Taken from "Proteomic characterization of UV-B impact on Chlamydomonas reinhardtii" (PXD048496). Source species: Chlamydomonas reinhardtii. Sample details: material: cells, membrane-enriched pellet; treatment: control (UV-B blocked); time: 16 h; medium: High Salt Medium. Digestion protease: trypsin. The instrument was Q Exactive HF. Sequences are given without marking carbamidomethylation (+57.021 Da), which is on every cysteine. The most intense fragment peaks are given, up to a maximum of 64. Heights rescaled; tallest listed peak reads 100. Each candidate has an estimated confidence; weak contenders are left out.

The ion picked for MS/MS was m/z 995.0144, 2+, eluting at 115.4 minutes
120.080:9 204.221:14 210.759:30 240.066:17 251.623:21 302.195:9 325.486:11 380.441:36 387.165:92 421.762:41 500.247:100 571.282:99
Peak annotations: b4 = 387.165; b5 +L = 500.247; b6 +A = 571.282; imm(F) = 120.080
Sequence: (-17.03)-QAGFLAAAGLYALQNNVER
Assignment confidence: 60%